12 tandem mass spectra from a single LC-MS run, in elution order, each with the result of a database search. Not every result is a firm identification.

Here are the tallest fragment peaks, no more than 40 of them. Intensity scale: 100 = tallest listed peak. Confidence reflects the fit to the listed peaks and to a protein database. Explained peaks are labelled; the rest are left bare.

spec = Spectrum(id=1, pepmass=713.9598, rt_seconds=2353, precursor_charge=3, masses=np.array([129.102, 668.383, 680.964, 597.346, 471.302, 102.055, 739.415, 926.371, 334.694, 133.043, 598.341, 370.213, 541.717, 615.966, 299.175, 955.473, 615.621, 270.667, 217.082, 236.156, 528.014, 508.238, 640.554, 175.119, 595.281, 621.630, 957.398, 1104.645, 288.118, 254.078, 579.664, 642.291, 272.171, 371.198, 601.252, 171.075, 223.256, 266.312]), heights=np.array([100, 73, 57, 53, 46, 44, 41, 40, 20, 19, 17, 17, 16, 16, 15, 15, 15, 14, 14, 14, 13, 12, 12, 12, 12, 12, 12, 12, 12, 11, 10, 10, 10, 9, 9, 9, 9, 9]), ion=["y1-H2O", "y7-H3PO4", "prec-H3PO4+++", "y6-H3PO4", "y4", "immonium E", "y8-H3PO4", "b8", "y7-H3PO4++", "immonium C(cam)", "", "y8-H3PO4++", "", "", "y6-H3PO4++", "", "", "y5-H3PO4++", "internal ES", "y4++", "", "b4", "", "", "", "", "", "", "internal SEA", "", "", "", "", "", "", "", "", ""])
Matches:
#1 KSYESSEDC[+57.0215]SEAAGS[+79.9663]PARK with an M+1 precursor | 75%

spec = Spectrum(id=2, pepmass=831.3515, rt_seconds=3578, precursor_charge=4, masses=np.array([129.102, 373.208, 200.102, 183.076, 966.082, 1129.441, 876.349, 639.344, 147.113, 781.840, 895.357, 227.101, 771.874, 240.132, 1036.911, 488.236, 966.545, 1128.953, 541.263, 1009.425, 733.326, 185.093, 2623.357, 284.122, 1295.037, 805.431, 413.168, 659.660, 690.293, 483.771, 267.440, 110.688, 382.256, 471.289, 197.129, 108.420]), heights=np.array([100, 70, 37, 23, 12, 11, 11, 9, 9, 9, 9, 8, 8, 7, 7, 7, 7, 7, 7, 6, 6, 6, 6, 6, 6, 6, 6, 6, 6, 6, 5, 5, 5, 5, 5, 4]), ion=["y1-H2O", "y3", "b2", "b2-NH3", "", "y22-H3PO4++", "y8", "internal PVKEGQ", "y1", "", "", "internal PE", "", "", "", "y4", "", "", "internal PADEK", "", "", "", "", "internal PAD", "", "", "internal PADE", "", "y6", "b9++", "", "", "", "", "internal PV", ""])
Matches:
#1 AQKPVKEGQPS[+79.9663]PADEKGN[+0.9840]DSDGEGESDDPEK with an M+1 precursor | 30%
#2 AQKPVKEGQPSPADEKGNDS[+79.9663]DGEGESDDPEK with an M+2 precursor | 20%
#3 AQKPVKEGQPS[+79.9663]PADEKGNDSDGEGESDDPEK with an M+2 precursor | 5%

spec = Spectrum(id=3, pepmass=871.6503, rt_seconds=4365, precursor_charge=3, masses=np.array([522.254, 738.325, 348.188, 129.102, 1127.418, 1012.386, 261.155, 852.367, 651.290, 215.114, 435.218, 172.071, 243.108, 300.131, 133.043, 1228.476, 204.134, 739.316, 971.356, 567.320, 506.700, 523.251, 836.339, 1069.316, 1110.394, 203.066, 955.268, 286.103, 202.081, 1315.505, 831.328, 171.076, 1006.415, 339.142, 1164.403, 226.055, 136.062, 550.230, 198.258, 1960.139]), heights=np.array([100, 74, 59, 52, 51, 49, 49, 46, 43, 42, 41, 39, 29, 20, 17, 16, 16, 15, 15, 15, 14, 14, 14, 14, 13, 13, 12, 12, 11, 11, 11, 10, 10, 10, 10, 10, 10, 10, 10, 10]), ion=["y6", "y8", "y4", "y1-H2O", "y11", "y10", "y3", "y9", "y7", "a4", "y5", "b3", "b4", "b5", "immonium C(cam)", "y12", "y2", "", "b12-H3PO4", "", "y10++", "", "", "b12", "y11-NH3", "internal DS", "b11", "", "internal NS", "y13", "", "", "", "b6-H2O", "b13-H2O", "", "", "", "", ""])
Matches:
#1 GGGAGGNS[+79.9663]DSDNLDSTDC[+57.0215]NSESSSGGK with an M+1 precursor | 55%
#2 GGGAGGNSDS[+79.9663]DNLDSTDC[+57.0215]NSESSSGGK with an M+1 precursor | 45%
Species: Homo sapiens

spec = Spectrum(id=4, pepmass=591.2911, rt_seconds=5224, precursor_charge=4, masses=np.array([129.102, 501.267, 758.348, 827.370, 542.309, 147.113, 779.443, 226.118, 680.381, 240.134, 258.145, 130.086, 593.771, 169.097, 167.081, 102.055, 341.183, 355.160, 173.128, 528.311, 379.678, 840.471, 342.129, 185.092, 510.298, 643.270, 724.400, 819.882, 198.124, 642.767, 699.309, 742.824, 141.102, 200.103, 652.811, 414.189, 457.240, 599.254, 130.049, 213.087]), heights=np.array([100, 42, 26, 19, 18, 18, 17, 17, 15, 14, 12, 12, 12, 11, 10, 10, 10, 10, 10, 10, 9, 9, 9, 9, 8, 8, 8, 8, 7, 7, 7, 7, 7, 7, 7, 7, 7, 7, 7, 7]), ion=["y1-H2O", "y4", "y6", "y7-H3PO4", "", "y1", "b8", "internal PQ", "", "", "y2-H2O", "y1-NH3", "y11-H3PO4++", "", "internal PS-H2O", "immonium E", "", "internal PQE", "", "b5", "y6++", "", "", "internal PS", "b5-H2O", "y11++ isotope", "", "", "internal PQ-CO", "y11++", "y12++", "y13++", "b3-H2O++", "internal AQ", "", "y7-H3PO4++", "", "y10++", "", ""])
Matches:
#1 VKAQTPPGPSLSGSKS[+79.9663]PC[+57.0215]PQEK with an M+2 precursor | 90%
Species: Homo sapiens

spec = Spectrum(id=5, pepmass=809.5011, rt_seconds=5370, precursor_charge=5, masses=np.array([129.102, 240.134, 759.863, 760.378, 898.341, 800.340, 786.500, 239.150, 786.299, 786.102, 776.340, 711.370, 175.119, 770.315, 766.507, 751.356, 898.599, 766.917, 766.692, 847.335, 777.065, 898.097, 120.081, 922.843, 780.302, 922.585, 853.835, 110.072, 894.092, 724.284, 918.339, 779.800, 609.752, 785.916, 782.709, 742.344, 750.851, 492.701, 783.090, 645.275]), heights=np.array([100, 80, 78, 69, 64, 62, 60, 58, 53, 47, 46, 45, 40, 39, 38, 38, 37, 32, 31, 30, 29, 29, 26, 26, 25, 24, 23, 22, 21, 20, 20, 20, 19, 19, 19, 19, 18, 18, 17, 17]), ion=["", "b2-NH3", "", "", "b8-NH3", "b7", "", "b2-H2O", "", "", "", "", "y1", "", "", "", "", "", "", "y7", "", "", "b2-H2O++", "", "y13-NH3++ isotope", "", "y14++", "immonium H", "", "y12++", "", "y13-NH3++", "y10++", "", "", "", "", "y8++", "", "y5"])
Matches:
#1 QKPESDDDS[+79.9663]DREN[+0.9840]KGEDT[+79.9663]EMQNDSFHSDSHMDR with an M+1 precursor | 35%
#2 QKPESDDDS[+79.9663]DRENKGEDT[+79.9663]EMQNDSFHSDSHMDR with an M+2 precursor | 35%
#3 QKPES[+79.9663]DDDS[+79.9663]DRENKGEDTEMQNDSFHSDSHMDR with an M+2 precursor | 10%

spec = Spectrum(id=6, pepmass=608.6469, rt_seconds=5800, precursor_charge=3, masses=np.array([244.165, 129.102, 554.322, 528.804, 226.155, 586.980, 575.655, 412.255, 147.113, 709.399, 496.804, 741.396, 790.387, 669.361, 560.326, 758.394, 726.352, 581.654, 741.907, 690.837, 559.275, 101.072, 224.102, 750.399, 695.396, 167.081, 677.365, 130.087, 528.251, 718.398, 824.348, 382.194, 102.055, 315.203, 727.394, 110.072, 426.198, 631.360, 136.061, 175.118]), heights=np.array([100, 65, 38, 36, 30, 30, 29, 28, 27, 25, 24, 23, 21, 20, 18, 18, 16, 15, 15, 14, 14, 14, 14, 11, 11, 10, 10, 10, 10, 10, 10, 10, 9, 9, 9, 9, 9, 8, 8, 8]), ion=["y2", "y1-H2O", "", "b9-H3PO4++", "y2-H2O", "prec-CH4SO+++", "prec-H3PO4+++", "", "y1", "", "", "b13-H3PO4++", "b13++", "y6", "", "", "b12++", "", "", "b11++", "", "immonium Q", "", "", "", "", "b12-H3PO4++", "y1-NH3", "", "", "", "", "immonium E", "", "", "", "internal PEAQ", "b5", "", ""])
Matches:
#1 RTM[+15.9949]LLLSRS[+79.9663]PEAQPK with an M+1 precursor | 80%
#2 RTM[+15.9949]LLLS[+79.9663]RSPEAQPK with an M+1 precursor | 5%
Species: Homo sapiens

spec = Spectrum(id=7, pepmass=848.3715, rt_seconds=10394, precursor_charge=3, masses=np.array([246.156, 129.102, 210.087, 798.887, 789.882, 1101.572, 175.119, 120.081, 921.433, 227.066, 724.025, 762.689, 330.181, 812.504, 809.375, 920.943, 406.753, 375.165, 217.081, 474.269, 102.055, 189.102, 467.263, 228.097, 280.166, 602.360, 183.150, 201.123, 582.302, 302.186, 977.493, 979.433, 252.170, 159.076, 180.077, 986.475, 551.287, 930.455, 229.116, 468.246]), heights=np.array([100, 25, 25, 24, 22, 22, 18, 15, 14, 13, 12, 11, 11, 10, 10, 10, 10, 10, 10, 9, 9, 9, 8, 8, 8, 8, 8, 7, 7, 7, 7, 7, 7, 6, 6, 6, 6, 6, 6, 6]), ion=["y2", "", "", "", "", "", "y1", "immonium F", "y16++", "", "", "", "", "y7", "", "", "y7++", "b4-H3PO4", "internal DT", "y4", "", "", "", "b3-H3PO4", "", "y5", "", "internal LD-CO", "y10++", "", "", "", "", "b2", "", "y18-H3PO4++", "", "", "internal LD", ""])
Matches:
#1 ASS[+79.9663]FLDTSKDC[+57.0215]SPSS[+79.9663]PLKLDAR with an M+1 precursor | 45%
#2 ASSFLDTSKDC[+57.0215]S[+79.9663]PSS[+79.9663]PLKLDAR with an M+1 precursor | 10%
#3 ASS[+79.9663]FLDTSKDC[+57.0215]S[+79.9663]PSSPLKLDAR with an M+1 precursor | 10%
#4 ASS[+79.9663]FLDTSKDC[+57.0215]SPS[+79.9663]SPLKLDAR with an M+1 precursor | 5%

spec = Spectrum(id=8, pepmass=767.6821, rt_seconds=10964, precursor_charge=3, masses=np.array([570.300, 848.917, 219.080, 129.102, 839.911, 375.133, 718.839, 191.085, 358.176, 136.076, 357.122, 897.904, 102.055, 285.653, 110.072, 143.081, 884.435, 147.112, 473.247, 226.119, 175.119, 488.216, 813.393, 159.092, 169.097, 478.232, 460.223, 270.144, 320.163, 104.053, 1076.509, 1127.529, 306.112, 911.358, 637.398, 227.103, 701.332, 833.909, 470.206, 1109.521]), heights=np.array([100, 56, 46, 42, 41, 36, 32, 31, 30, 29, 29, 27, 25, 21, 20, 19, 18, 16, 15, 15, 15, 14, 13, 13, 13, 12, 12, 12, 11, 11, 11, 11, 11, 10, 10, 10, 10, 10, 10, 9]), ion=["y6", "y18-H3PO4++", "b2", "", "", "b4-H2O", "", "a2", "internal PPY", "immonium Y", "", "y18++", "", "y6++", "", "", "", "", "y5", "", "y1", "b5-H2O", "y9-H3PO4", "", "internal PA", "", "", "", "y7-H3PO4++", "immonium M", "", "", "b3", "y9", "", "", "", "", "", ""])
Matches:
#1 SMSSIPPYPASSLASSS[+79.9663]PPGSGR with an M+1 precursor | 55%
#2 SMSSIPPYPASSLAS[+79.9663]SSPPGSGR with an M+1 precursor | 25%
#3 SMSSIPPYPASSLASS[+79.9663]SPPGSGR with an M+1 precursor | 10%
Species: Homo sapiens

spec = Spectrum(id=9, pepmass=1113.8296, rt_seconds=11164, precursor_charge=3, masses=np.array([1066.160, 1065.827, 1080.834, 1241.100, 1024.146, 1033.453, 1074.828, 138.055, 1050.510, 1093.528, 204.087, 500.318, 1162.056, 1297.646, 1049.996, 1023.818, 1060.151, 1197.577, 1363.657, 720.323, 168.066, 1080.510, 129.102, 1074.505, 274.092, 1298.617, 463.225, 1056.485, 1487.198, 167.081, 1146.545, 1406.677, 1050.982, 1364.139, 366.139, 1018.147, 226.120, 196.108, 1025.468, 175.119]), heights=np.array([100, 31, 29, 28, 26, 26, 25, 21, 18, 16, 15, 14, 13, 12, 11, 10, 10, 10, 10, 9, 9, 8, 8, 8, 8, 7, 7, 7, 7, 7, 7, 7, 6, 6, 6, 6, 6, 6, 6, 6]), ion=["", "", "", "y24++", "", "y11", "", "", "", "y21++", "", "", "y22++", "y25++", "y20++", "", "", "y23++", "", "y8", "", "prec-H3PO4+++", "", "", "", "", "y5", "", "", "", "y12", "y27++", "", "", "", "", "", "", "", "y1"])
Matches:
#1 TS[+79.9663]PC[+57.0215]SMISAHSPRPLSC[+57.0215]LELPSEGAEGSGSR with an M+2 precursor | 75%
#2 T[+79.9663]SPC[+57.0215]SMISAHSPRPLSC[+57.0215]LELPSEGAEGSGSR with an M+2 precursor | 10%
Species: Homo sapiens

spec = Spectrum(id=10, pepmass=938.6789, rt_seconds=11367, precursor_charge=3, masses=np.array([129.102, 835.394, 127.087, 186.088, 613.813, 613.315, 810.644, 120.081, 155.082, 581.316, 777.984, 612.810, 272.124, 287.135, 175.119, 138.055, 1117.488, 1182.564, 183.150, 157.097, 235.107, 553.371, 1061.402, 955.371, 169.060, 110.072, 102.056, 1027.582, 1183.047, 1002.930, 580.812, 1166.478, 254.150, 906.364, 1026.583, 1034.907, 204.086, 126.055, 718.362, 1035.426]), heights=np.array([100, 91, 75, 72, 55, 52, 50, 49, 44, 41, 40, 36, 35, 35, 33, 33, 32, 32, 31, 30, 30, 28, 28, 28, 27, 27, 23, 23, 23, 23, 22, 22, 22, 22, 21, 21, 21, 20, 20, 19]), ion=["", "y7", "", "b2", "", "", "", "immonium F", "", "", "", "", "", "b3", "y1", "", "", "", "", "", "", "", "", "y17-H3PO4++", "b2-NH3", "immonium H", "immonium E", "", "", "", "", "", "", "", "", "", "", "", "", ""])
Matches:
#1 GQTPLT[+79.9663]EGS[+79.9663]EDLDGHS[+79.9663]DPEESFAR | 40%
#2 GQT[+79.9663]PLTEGS[+79.9663]EDLDGHS[+79.9663]DPEESFAR | 10%

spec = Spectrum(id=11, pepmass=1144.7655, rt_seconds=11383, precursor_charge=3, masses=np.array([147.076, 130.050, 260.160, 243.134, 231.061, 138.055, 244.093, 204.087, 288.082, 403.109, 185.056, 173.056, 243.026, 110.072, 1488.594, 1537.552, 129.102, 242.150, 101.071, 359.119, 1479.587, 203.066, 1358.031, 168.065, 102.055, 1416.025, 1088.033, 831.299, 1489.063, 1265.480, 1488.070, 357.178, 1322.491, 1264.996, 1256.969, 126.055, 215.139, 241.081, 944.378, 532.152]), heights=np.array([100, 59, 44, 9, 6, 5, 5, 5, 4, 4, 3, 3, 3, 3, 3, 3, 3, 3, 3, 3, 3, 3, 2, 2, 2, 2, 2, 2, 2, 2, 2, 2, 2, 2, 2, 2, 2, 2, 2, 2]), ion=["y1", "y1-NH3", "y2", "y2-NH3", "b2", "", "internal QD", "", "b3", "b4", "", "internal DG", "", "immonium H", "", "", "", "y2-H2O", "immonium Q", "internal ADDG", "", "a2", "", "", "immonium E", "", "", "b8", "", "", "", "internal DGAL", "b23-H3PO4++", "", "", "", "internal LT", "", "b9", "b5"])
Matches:
#1 DDGDEEGLLTHS[+79.9663]EEELEHS[+79.9663]QDTDADDGALQ with an M+2 precursor | 25%
#2 DDGDEEGLLT[+79.9663]HSEEELEHS[+79.9663]QDTDADDGALQ with an M+2 precursor | 20%
#3 DDGDEEGLLTHS[+79.9663]EEELEHSQDT[+79.9663]DADDGALQ with an M+2 precursor | 15%
#4 DDGDEEGLLTHSEEELEHS[+79.9663]QDT[+79.9663]DADDGALQ with an M+2 precursor | 10%

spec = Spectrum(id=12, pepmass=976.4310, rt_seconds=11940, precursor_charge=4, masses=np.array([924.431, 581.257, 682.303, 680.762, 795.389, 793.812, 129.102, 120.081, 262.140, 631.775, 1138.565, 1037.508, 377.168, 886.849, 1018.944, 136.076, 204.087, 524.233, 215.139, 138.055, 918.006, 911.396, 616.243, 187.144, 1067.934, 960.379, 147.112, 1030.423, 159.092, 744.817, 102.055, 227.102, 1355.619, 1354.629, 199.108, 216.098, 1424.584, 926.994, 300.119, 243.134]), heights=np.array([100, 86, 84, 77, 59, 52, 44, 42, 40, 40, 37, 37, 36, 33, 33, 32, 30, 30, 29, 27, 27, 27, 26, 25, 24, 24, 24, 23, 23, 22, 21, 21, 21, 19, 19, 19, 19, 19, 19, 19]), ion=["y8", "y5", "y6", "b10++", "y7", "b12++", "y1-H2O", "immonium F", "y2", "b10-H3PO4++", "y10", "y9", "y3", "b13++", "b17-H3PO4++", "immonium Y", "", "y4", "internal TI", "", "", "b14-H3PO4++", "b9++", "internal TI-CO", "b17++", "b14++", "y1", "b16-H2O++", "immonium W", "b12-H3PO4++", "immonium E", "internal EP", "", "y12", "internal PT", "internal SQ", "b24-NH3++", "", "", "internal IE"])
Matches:
#1 RRNDS[+79.9663]YTEEEPEWFSAGPTSQSETIELTGFDDK with an M+1 precursor | 60%
#2 RRNDSYT[+79.9663]EEEPEWFSAGPTSQSETIELTGFDDK with an M+1 precursor | 35%
Species: Homo sapiens

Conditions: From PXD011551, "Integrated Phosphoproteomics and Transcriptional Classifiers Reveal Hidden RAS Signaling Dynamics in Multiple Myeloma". Sampled organism(s): Homo sapiens. Recorded for this sample: health: multiple myeloma; strain: AMO-1; extract: phosphopeptide enrichment (Fe3+-IMAC). Protease used: trypsin. Precursors were fragmented using HCD; instrument: Q Exactive Plus.